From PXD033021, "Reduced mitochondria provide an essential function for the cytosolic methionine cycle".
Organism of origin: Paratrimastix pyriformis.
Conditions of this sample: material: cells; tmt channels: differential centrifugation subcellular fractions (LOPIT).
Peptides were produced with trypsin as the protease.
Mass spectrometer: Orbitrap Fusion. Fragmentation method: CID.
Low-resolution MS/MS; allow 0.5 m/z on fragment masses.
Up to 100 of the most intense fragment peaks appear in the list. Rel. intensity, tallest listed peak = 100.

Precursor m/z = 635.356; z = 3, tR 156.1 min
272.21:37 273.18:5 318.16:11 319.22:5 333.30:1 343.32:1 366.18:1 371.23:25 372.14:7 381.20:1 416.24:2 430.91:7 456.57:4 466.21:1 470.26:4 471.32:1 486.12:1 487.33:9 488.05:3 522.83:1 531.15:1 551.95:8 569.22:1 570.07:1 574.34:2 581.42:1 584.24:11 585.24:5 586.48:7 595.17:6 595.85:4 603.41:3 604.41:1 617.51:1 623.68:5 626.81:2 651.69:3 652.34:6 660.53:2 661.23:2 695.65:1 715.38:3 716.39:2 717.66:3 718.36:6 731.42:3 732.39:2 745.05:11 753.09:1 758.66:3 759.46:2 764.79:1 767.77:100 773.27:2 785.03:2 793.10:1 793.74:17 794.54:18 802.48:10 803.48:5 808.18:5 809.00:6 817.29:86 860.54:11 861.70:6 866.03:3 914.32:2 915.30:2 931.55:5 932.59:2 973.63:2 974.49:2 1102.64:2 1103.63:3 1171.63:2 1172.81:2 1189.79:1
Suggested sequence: [TMT6plex]-LLFQELESMNVVPR - confident, 99%
Modifications: a TMT 6/10/11-plex tag on the N-terminus; Theoretical neutral mass: 1903.0440 Da; Share of listed intensity explained: 65%; Cleavages seen: 10 of 13; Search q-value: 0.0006; Source protein: DNA-directed RNA polymerase subunit beta (PAPYR_2188, A0ABQ8USS4); Location: 1101-1114; Taxon: Paratrimastix pyriformis; Measured neutral mass: 1903.046 Da; Order not fixed by the main ion series: L1-F3, P13-R14
Interpreted peaks: y2+ at 272.21 | y3+ at 371.23 | y3+ isotope at 372.14 | y4+ at 470.26 | y4+ isotope at 471.32 | b6++ at 487.33 | b7++ at 551.95 | y5+ at 584.24 | y5+ isotope at 585.24 | b3+ at 603.41 | b3+ isotope at 604.41 | y6+ at 715.38 | b4+ at 731.42 | b11++ at 767.77 | y7+ at 802.48 | y7+ isotope at 803.48 | b12++ at 817.29 | b5+ at 860.54 | b5+ isotope at 861.70 | y8+ at 931.55 | y8+ isotope at 932.59 | b6+ at 973.63 | b7+ at 1102.64